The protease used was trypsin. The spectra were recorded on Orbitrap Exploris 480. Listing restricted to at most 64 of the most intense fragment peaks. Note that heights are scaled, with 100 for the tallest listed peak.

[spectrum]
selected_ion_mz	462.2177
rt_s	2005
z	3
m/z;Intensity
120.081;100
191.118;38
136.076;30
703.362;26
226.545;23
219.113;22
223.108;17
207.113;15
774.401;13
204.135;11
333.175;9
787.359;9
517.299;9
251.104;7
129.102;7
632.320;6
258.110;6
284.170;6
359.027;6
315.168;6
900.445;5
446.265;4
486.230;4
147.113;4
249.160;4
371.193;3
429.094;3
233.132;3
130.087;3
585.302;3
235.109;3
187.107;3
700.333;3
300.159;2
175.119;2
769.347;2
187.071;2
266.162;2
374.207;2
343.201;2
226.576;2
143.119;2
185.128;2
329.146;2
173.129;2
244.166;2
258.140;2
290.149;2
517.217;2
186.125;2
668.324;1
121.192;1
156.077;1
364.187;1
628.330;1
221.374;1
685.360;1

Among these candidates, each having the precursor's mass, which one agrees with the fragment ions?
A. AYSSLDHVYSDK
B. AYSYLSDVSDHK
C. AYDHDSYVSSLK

Answer: B (AYSYLSDVSDHK).

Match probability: 99%
Explained peaks: 136.076: imm(Y) | 207.113: a2 | 787.359: y7 | 129.102: y1-H2O | 284.170: y2 | 900.445: y8 | 486.230: y4 | 147.113: y1 | 130.087: y1-NH3 | 585.302: y5 | 235.109: b2 | 700.333: y6 | 769.347: y7-H2O | 266.162: y2-H2O
Likely co-fragmented peptide: FAADALEGK [z=2] - 204.135: y2 | 219.113: b2 | 290.149: b3 | 333.175: y3 | 446.265: y4 | 517.299: y5 | 703.362: y7 | 774.401: y8